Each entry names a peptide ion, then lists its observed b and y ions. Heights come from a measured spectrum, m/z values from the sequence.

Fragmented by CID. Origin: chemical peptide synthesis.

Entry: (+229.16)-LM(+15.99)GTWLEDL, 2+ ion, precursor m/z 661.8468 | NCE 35
[
'247.129': 46 y2
'343.254': 13 b1
'376.171': 51 y3
'489.255': 28 y4
'490.290': 31 b2
'547.311': 72 b3
'675.335': 23 y5
'776.383': 11 y6
'833.404': 11 y7
'834.438': 92 b5
'947.522': 95 b6
'980.439': 10 y8
'1076.565': 100 b7
'1191.592': 31 b8
]

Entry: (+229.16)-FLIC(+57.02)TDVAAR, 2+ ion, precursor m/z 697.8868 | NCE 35
[
'246.156': 1 y2
'317.193': 2 y3
'377.239': 26 b1
'416.262': 97 y4
'490.323': 30 b2
'531.289': 3 y5
'603.407': 29 b3
'632.336': 5 y6
'763.437': 8 b4
'792.367': 22 y7
'864.485': 4 b5
'905.451': 25 y8
'979.512': 100 b6
'1018.535': 27 y9
'1078.580': 10 b7
'1149.618': 10 b8
'1220.655': 11 b9
]

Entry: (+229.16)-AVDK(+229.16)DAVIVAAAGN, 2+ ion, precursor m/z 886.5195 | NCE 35
[
'400.276': 1 b2
'403.194': 1 y5
'515.303': 9 b3
'579.350': 22 b7^2
'615.346': 1 y7
'635.892': 38 b8^2
'685.426': 60 b9^2
'686.885': 10 y12^2
'720.945': 80 b10^2
'756.464': 100 b11^2
'785.452': 1 y9
'791.982': 64 b12^2
'820.493': 43 b13^2
'987.588': 9 b5
'1058.625': 1 b6
'1157.693': 6 b7
'1257.736': 4 y11
'1270.777': 6 b8
'1369.846': 5 b9
'1440.883': 2 b10
]

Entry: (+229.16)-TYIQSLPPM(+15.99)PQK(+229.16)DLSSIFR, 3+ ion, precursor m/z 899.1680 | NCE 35
[
'494.281': 9 b2
'607.365': 9 b3
'710.411': 27 y10^2
'722.420': 36 y6
'735.424': 18 b4
'822.456': 36 b5
'880.982': 100 y13^2
'935.540': 45 b6
'937.524': 9 y14^2
'987.542': 27 b13^2
'1261.193': 9 b18^2
]

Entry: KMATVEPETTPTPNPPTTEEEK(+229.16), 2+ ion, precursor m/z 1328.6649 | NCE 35
[
'376.276': 2 y1
'432.228': 9 b4
'505.318': 7 y2
'634.361': 7 y3
'763.404': 12 y4
'784.904': 3 y12^2
'864.451': 6 y5
'947.467': 2 b18^2
'965.499': 5 y6
'987.482': 24 b9
'1062.552': 11 y7
'1063.521': 6 y17^2
'1088.529': 31 b10
'1141.031': 1 b21^2
'1159.604': 100 y8
'1185.582': 1 b11
'1264.617': 4 y21^2
'1273.647': 4 y9
'1286.630': 22 b12
'1370.700': 45 y10
'1471.748': 5 y11
'1497.725': 27 b14
'1568.801': 46 y12
'1594.778': 1 b15
'1669.848': 13 y13
'1899.938': 1 y15
]

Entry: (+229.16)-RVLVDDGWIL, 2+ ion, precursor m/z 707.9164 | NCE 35
[
'245.186': 2 y2
'386.271': 2 b1
'406.763': 44 b5^2
'464.277': 99 b6^2
'492.787': 9 b7^2
'585.827': 93 b8^2
'598.424': 3 b3
'642.369': 100 b9^2
'697.492': 3 b4
'812.519': 13 b5
'927.546': 10 b6
'984.568': 8 b7
'1170.647': 24 b8
'1283.731': 1 b9
]

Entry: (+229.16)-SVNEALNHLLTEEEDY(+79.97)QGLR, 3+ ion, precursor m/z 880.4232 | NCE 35
[
'288.203': 4 y2
'317.202': 3 b1
'345.224': 7 y3
'358.660': 4 y5^2
'416.271': 10 b2
'473.283': 30 y4
'480.695': 2 y7^2
'530.314': 5 b3
'545.216': 3 y8^2
'547.793': 97 b8^2
'604.335': 100 b9^2
'609.737': 5 y9^2
'659.356': 50 b4
'660.261': 58 y10^2
'711.401': 15 b11^2
'716.313': 37 y5
'730.393': 28 b5
'773.345': 14 y12^2
'775.922': 29 b12^2
'831.340': 59 y6
'840.444': 63 b13^2
'841.875': 70 y13^2
'843.477': 56 b6
'898.896': 4 y14^2
'904.965': 9 b14^2
'955.438': 16 y15^2
'957.520': 66 b7
'960.382': 19 y7
'962.479': 35 b15^2
'990.957': 13 y16^2
'1055.478': 4 y17^2
'1083.993': 13 b16^2
'1089.425': 26 y8
'1094.579': 18 b8
'1112.500': 11 y18^2
'1148.023': 10 b17^2
'1162.034': 7 y19^2
'1176.533': 13 b18^2
'1207.663': 12 b9
'1218.467': 22 y9
'1233.075': 9 b19^2
'1319.515': 62 y10
'1320.747': 44 b10
'1432.599': 45 y11
'1545.683': 10 y12
'1550.838': 1 b12
'1796.785': 1 y14
]

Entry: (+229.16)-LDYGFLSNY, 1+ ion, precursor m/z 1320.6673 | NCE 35
[
'458.281': 49 b2
'621.345': 23 b3
'678.366': 35 b4
'825.434': 93 b5
'863.393': 4 y7
'938.518': 100 b6
'978.420': 1 y8
'1025.551': 51 b7
'1139.593': 84 b8
]

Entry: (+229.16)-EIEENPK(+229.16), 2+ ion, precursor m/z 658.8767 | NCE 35
[
'358.711': 4 y4^2
'359.213': 53 b1
'376.276': 27 y1
'472.297': 36 b2
'473.328': 100 y2
'479.774': 2 y6^2
'587.371': 35 y3
'601.339': 58 b3
'716.414': 41 y4
'730.382': 51 b4
'844.425': 79 b5
'845.457': 59 y5
'941.478': 5 b6
'958.541': 38 y6
]

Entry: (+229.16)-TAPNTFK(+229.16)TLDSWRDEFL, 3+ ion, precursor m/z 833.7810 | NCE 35
[
'331.218': 4 b1
'402.255': 6 b2
'609.866': 10 b7^2
'613.351': 2 b4
'660.390': 7 b8^2
'679.341': 3 y5
'714.398': 5 b5
'716.932': 6 b9^2
'774.445': 100 b10^2
'817.961': 5 b11^2
'861.467': 2 b6
'865.420': 2 y6
'893.472': 2 y12^2
'911.001': 4 b12^2
'943.996': 3 y13^2
'952.452': 51 y7
'1001.018': 1 y14^2
'1046.565': 2 b14^2
'1049.544': 22 y15^2
'1067.479': 5 y8
'1085.062': 11 y16^2
'1180.563': 2 y9
'1218.725': 1 b7
'1281.611': 4 y10
]

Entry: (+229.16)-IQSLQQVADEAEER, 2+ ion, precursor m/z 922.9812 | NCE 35
[
'304.162': 22 y2
'343.254': 21 b1
'433.204': 3 y3
'471.313': 29 b2
'504.241': 24 y4
'523.741': 1 y9^2
'558.345': 24 b3
'633.284': 100 y5
'644.312': 2 y11^2
'671.429': 26 b4
'748.311': 17 y6
'751.858': 2 y13^2
'799.488': 37 b5
'819.348': 31 y7
'927.546': 27 b6
'1026.615': 42 b7
'1046.475': 15 y9
'1097.652': 24 b8
'1174.533': 18 y10
'1212.679': 99 b9
'1287.618': 16 y11
'1341.721': 23 b10
'1374.650': 30 y12
'1412.758': 9 b11
'1502.708': 26 y13
'1541.801': 20 b12
'1670.844': 14 b13
]

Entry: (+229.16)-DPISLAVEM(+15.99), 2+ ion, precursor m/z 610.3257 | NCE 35
[
'295.096': 32 y2
'345.197': 2 b1
'394.164': 22 y3
'465.201': 18 y4
'555.334': 17 b3
'578.285': 84 y5
'642.366': 8 b4
'665.317': 12 y6
'755.450': 24 b5
'826.487': 49 b6
'875.454': 2 y8
'925.556': 100 b7
'1054.598': 46 b8
]

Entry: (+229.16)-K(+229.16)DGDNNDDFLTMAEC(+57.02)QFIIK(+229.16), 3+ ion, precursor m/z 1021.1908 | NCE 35
[
'351.731': 12 b2^2
'375.260': 2 y4^2
'376.276': 45 y1
'380.242': 1 b3^2
'437.755': 24 b4^2
'439.289': 1 y5^2
'489.360': 46 y2
'494.777': 3 b5^2
'519.304': 2 y6^2
'551.798': 5 b6^2
'587.428': 4 b1
'602.444': 33 y3
'609.312': 41 b7^2
'619.344': 4 y8^2
'666.825': 100 b8^2
'684.865': 3 y9^2
'702.455': 23 b2
'735.388': 4 y10^2
'740.359': 45 b9^2
'749.512': 52 y4
'759.477': 6 b3
'791.930': 2 y11^2
'796.901': 65 b10^2
'847.425': 44 b11^2
'865.465': 6 y12^2
'874.503': 22 b4
'877.571': 24 y5
'912.946': 34 b12^2
'922.978': 4 y13^2
'948.464': 84 b13^2
'980.492': 9 y14^2
'988.546': 87 b5
'1012.985': 6 b14^2
'1037.602': 34 y6
'1093.001': 18 b15^2
'1094.534': 4 y16^2
'1102.589': 6 b6
'1152.048': 1 y17^2
'1157.030': 63 b16^2
'1166.644': 37 y7
'1217.616': 9 b7
'1230.564': 79 b17^2
'1237.681': 48 y8
'1287.106': 83 b18^2
'1332.643': 13 b8
'1343.648': 63 b19^2
'1368.722': 25 y9
'1469.769': 24 y10
'1479.712': 7 b9
'1582.853': 4 y11
'1592.796': 11 b10
'1693.843': 2 b11
'1729.922': 9 y12
'1824.884': 3 b12
'1844.949': 4 y13
'1895.921': 3 b13
]

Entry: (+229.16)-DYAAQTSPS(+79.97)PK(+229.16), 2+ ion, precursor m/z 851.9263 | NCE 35
[
'345.197': 5 b1
'376.276': 10 y1
'473.328': 100 y2
'508.260': 4 b2
'579.298': 8 b3
'640.327': 13 y3
'650.335': 7 b4
'679.831': 2 y10^2
'737.380': 21 y4
'778.393': 15 b5
'824.412': 8 y5
'879.441': 12 b6
'925.459': 2 y6
'966.473': 35 b7
'1063.526': 4 b8
'1124.555': 2 y8
'1195.592': 2 y9
'1230.524': 4 b9
'1327.577': 2 b10
'1358.656': 3 y10
]